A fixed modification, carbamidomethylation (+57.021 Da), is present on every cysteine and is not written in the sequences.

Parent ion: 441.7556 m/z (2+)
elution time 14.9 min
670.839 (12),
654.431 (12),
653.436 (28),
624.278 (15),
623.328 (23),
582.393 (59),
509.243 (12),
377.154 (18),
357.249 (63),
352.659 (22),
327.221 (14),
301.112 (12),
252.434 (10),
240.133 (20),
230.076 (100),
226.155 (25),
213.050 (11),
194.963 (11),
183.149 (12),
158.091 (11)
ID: DNAPKPIK - tentative
Measured neutral mass: 881.497 Da
Ion assignments:
213.050: b2-NH3
226.155: int(PK)
230.076: b2
301.112: b3
327.221: y6^2
357.249: y3
509.243: b5-NH3
582.393: y5
653.436: y6

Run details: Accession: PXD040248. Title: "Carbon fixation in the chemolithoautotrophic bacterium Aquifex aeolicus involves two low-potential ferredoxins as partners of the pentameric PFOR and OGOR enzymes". The origin of the sample is Aquifex aeolicus. Sample conditions: strain: VF5; material: cells; medium: SME mineral medium with thiosulfate under H2/CO2; time: late exponential phase; extract: total protein extract (5% SDS), S-Trap digestion. Proteins were digested with trypsin. Spectra were recorded on Q Exactive using HCD fragmentation.